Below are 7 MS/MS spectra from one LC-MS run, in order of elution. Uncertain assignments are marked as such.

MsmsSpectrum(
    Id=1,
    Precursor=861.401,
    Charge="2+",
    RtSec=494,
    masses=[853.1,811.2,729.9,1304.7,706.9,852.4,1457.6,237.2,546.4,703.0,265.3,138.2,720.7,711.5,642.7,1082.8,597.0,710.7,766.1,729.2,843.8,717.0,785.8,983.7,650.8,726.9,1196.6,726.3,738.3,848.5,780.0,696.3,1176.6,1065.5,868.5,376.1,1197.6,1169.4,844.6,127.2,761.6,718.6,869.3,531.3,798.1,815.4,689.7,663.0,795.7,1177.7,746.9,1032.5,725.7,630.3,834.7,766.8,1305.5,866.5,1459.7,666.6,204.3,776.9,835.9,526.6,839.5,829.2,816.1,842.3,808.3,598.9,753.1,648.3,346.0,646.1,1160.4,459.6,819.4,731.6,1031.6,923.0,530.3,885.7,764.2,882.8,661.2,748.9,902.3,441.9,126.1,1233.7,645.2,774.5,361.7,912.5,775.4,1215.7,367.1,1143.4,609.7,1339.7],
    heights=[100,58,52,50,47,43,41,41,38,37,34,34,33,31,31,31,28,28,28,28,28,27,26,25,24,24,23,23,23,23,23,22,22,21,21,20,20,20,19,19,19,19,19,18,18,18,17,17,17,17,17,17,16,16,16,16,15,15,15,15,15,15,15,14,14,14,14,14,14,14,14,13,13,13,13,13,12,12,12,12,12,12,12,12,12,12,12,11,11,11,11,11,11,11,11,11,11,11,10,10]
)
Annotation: no assignments
Sequence: no confident match

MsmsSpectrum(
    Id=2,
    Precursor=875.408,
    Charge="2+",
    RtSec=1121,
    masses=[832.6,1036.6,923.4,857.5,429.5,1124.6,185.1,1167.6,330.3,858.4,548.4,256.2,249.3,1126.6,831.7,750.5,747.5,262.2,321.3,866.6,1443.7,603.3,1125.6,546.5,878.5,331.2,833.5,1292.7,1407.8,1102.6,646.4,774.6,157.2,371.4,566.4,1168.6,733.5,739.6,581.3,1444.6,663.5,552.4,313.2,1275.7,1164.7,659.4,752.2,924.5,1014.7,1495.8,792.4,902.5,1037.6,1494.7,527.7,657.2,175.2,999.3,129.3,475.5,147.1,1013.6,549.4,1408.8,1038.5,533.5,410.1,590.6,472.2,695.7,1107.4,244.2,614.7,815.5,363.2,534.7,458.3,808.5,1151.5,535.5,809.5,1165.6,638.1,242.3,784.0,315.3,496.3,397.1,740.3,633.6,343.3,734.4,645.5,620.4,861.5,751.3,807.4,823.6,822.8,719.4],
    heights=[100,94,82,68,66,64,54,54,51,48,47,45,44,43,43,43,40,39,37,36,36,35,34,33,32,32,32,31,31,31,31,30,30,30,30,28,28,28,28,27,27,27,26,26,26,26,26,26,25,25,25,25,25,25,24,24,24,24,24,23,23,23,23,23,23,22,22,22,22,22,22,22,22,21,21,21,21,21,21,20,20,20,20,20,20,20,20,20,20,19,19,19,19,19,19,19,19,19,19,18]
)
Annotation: 157.2 a2 or y1-H2O | 175.2 y1 | 185.1 b2 | 244.2 y2-H2O | 256.2 b3 | 262.2 y2 | 343.3 b4 | 363.2 y3 | 458.3 b5 | 548.4 y4 | 549.4 y4 iso1 | 792.4 y6 | 866.6 p-H2O²⁺ | 923.4 y7 | 924.5 y7 iso1 | 1036.6 y8 | 1037.6 y8 iso1 | 1164.7 y9 | 1165.6 y9 iso1 | 1292.7 y10 | 1407.8 y11 | 1408.8 y11 iso1 | 1494.7 y12 | 1495.8 y12 iso1
Sequence: SPASDQQLMEDK(cam)TSR
Certainty: probable, 90%
Modified residues: carbamidomethylation on K12; Order not shown by the fragments: S1-P2, E10-D11

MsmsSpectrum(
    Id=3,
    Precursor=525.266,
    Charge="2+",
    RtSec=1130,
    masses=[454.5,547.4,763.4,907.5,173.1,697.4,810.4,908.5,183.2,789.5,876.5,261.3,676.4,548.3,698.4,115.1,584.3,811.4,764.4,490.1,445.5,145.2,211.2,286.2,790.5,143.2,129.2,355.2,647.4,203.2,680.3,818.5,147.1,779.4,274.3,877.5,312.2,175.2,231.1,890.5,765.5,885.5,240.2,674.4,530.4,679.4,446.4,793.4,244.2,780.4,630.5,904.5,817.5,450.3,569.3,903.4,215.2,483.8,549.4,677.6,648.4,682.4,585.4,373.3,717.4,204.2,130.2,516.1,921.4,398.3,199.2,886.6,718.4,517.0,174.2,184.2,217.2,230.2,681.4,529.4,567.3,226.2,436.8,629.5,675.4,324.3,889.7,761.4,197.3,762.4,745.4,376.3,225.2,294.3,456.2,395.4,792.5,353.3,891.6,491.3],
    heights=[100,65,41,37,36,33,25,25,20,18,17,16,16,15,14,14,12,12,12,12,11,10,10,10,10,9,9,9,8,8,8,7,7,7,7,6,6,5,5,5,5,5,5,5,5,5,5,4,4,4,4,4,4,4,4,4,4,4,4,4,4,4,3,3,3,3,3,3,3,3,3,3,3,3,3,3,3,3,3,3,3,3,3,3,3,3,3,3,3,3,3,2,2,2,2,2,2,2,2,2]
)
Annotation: 115.1 a2 | 129.2 y1-H2O | 143.2 b2 | 147.1 y1 | 240.2 b3 | 244.2 y2-NH3 | 261.3 y2 | 353.3 b4 | 376.3 y3 | 454.5 y8²⁺ | 490.1 y9²⁺ | 567.3 y5-NH3 | 584.3 y5 | 585.4 y5 iso1 | 674.4 b7 | 679.4 y6-H2O | 680.3 y6-NH3 | 681.4 y6-NH3 iso1 | 697.4 y6 | 698.4 y6 iso1 | 789.5 b8 | 790.5 b8 iso1 | 792.5 y7-H2O | 793.4 y7-NH3 | 810.4 y7 | 811.4 y7 iso1 | 885.5 b9-H2O | 886.6 b9-H2O iso1 | 903.4 b9 | 907.5 y8 | 908.5 y8 iso1
Sequence: AAPLLADDNK with a sodium ion in place of a proton (+21.982 Da); the site is not settled
Certainty: probable, 90%

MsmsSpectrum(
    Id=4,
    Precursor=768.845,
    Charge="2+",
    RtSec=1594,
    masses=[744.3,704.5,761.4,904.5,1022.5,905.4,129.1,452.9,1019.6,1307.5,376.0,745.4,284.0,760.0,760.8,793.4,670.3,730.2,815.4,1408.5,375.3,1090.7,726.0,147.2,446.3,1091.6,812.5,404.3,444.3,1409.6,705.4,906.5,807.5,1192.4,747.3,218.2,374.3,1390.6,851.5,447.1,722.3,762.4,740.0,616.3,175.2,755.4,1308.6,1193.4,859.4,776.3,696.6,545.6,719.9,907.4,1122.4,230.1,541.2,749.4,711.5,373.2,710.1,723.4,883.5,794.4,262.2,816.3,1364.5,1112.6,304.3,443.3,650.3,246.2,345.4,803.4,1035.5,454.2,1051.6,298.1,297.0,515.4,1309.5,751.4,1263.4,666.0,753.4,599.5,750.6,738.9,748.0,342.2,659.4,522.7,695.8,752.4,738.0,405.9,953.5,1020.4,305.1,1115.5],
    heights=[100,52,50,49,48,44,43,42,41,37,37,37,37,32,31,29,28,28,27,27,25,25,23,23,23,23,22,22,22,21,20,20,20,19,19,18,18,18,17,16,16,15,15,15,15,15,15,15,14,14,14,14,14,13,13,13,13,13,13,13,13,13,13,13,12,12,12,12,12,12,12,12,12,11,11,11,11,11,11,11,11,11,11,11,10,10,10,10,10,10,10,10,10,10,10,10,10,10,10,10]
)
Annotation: 129.1 y1-H2O | 147.2 y1 | 230.1 b2 | 284.0 y2 | 345.4 b3 | 515.4 b5 | 744.3 y6 | 745.4 y6 iso1 | 760.0 p-H2O²⁺ | 776.3 b7-NH3 | 793.4 b7 | 794.4 b7 iso1 | 859.4 y7 | 1022.5 y8 | 1090.7 b10 | 1192.4 y10 | 1193.4 y10 iso1 | 1307.5 y11 | 1308.6 y11 iso1 | 1390.6 b12 | 1408.5 y12 | 1409.6 y12 iso1
Sequence: KTDAVYDPAEYDK + a sodium ion in place of a proton (+21.982 Da) (site open)
Certainty: probable, 90%

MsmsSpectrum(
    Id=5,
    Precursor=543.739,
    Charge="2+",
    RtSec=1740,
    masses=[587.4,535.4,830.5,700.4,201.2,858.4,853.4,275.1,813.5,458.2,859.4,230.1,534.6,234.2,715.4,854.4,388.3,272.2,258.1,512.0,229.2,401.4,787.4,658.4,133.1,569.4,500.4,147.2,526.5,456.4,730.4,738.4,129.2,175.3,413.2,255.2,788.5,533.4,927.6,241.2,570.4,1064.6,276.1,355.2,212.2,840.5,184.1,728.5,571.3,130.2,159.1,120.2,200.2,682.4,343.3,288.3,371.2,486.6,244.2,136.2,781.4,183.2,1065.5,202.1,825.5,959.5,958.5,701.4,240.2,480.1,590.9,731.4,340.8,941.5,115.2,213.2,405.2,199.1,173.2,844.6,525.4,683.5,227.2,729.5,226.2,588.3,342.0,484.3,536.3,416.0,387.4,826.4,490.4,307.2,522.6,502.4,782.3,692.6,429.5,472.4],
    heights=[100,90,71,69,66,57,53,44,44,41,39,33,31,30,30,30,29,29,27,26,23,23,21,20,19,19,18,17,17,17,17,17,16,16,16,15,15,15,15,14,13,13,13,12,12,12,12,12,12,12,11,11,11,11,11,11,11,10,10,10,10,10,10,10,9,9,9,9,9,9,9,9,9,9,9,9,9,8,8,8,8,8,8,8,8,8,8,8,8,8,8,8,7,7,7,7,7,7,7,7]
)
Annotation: 147.2 y1 | 159.1 immonium W | 201.2 a2 | 229.2 b2 | 234.2 y2 | 272.2 a3 | 371.2 y3 | 500.4 y4 | 534.6 p-H2O²⁺ | 569.4 b5-H2O | 587.4 b5 | 588.3 b5 iso1 | 787.4 y6 | 853.4 b7 | 854.4 b7 iso1 | 858.4 y7 | 859.4 y7 iso1
Sequence: DIAWTEDSK and a sodium ion in place of a proton (+21.982 Da), position not fixed by the fragments
Certainty: probable, 90%

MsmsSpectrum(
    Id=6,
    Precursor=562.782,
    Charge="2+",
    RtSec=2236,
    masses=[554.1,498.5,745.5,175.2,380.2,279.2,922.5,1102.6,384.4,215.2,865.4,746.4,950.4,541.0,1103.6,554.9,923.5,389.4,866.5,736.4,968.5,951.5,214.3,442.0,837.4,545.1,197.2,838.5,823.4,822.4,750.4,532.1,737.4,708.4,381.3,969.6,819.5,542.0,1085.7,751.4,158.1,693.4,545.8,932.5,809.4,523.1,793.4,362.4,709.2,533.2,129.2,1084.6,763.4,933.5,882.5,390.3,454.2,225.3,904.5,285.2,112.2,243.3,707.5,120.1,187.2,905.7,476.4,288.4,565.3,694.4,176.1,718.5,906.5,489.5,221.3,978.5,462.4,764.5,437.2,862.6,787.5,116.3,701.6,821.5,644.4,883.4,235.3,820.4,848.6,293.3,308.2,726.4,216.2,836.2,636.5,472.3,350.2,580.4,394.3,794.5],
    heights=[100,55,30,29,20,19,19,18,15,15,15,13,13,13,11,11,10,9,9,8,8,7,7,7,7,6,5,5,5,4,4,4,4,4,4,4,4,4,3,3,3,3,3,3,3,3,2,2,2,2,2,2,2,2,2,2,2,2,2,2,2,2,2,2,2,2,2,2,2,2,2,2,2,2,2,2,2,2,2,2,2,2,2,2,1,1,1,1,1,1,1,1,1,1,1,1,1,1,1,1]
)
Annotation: 158.1 y1-NH3 | 175.2 y1 | 215.2 a2 | 225.3 b2-H2O | 380.2 b3 | 381.3 b3 iso1 | 389.4 y3 | 390.3 y3 iso1 | 498.5 y9²⁺ | 554.1 p-H2O²⁺ | 708.4 a7 | 736.4 b7 | 737.4 b7 iso1 | 745.5 y7 | 746.4 y7 iso1 | 809.4 a8 | 819.5 b8-H2O | 820.4 b8-H2O iso1 | 837.4 b8 | 865.4 y8-NH3 | 866.5 y8-NH3 iso1 | 882.5 y8 | 883.4 y8 iso1 | 922.5 a9 | 932.5 b9-H2O | 950.4 b9 | 951.5 b9 iso1
Sequence: EIDGGLETLR and a sodium ion in place of a proton (+21.982 Da), position not fixed by the fragments
Certainty: probable, 90%

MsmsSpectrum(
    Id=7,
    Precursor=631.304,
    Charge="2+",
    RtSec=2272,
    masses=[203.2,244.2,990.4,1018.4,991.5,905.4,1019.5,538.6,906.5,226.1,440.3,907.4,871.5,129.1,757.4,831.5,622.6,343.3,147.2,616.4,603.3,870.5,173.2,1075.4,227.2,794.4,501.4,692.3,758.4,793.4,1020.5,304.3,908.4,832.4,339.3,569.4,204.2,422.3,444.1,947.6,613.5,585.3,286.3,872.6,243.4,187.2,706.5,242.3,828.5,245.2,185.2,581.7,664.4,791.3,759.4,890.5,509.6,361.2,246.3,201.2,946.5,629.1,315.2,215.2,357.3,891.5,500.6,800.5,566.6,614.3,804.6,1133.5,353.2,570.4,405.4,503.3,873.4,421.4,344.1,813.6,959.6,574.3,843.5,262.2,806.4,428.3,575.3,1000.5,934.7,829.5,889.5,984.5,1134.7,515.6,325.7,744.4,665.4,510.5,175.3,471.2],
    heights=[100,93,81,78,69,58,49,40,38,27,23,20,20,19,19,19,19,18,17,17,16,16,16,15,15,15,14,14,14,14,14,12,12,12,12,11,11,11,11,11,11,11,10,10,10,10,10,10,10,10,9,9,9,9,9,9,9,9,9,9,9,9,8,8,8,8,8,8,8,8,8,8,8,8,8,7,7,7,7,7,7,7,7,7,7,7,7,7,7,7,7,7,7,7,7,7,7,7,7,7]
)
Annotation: 129.1 y1-H2O | 147.2 y1 | 187.2 b2 | 226.1 b3-H2O or y2-H2O | 244.2 y2 | 339.3 y3-H2O | 343.3 y6²⁺ | 357.3 y3 | 471.2 y4 | 538.6 y10²⁺ | 570.4 y5 | 622.6 p-H2O²⁺ | 692.3 b7 | 791.3 b8 | 905.4 b9 | 906.5 b9 iso1 | 1018.4 b10 or y9 | 1075.4 y10
Sequence: GEGPDVDVNLPK plus a sodium ion in place of a proton (+21.982 Da), site not determined
Certainty: probable, 90%

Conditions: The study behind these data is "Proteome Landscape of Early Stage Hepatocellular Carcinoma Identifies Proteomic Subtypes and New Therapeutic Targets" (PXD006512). The sample under study is from Homo sapiens. Proteomic profiling of tumor and paired non-tumor liver tissues from patients with early-stage hepatocellular carcinoma, used to define proteomic subtypes with different clinical outcomes and candidate therapeutic targets. Each sample was pre-fractionated and analysed label-free. The digestion used trypsin. Instrument: Orbitrap Fusion; fragmentation: HCD. MS2 resolution: low (0.5 m/z tolerance).